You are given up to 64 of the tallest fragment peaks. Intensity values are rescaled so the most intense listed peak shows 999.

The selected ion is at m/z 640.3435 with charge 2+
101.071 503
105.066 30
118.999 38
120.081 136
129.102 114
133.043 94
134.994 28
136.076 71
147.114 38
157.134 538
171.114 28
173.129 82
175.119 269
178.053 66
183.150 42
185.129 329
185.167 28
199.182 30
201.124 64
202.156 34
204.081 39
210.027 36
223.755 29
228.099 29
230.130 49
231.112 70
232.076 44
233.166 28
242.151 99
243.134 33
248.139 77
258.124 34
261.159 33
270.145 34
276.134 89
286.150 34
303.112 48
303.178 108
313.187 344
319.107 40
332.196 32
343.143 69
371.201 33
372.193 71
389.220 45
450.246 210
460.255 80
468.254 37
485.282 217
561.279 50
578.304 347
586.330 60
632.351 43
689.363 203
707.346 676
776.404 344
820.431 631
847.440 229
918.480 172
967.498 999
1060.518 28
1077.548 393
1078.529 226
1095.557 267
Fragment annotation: y1 at 175.119, y2 at 303.178, y3 at 450.246, y4 at 578.304, y5 at 707.346, y6 at 820.431, y7 at 967.498, y8 at 1095.557, b2 at 185.129, b3 at 313.187, b4 at 460.255, y2-NH3 at 286.150, y4-NH3 at 561.279, y8-H2O at 1077.548, y8-NH3 at 1078.529, a2 at 157.134, internal-FL-CO at 233.166, internal-LQ at 242.151, internal-LE at 243.134, internal-QF-CO at 248.139, internal-FL at 261.159, internal-QF at 276.134, internal-LQF at 389.220, Imm-Q at 101.071, Imm-F at 120.081
Proposed peptide: ALQFLEQFQR
P(correct): 99%
Not ruled out: nothing close
Modified residues: none; Molecular formula: C59H90N16O16; Bond coverage: 8 of 9; From protein: mRNA transport regulator MTR10 (MTR10, Q99189); Observed mass: 1278.672 Da; Residues the ladder does not order: A1-L2

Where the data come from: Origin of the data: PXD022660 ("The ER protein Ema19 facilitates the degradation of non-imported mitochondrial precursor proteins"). The study covers Chlamydomonas reinhardtii and Saccharomyces cerevisiae. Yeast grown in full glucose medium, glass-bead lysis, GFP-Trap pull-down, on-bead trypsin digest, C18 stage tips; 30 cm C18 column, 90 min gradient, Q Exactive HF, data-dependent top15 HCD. Experimental condition: material: cell lysate; medium: full medium with 2% glucose; extract: GFP-Trap co-immunoprecipitation, on-bead tryptic digest. The protease here was trypsin. The instrument used was Q Exactive HF. Fragment m/z values are singly charged equivalents where a charge could be assigned, and as recorded otherwise.